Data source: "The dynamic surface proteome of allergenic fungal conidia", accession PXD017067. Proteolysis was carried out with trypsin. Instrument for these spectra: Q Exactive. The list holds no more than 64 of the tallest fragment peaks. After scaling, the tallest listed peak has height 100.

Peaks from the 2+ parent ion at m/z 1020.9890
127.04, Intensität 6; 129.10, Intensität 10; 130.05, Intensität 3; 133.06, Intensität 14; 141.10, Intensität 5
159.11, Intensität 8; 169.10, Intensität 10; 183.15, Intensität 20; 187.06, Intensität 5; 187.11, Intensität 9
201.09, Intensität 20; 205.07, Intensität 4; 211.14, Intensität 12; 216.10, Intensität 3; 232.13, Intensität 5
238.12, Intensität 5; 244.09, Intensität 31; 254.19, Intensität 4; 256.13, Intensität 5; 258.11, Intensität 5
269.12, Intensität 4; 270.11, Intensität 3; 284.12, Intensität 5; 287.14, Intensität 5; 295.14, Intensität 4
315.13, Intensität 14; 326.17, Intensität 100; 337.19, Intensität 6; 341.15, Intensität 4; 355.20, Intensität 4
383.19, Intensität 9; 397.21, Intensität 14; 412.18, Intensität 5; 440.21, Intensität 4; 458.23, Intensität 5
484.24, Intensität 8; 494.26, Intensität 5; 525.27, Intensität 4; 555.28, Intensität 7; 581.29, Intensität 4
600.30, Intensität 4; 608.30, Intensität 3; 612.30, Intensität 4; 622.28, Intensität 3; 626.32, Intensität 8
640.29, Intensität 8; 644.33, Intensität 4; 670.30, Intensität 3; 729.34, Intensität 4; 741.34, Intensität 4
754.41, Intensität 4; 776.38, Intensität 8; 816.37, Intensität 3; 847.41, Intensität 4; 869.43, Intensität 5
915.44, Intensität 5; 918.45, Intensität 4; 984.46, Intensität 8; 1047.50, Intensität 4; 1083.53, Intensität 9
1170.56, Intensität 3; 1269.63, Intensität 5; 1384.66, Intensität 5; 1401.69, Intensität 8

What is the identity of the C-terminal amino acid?
It is asparagine (N).

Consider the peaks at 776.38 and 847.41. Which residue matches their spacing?
gap=71.03; residue=alanine (A); residue mass=71.04

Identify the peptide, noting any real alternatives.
{"GGEAPLDPASVEAAKDDVSVN": "99%"}

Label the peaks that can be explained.
133.06 → y1
216.10 → a3
232.13 → y2
238.12 → internal-PAS-18
244.09 → b3
256.13 → internal-PAS
258.11 → internal-GEA
284.12 → internal-DPA
287.14 → a4
315.13 → b4
326.17 → internal-PLD
355.20 → internal-PASV
397.21 → internal-APLD
412.18 → b5
458.23 → internal-KDDV
484.24 → internal-PASVE
494.26 → internal-PLDPA
525.27 → b6
555.28 → internal-PASVEA
581.29 → internal-PLDPAS
612.30 → a7
622.28 → b7-18
640.29 → b7
776.38 → y7
847.41 → y8
918.45 → y9
1047.50 → y10
1384.66 → y14-17
1401.69 → y14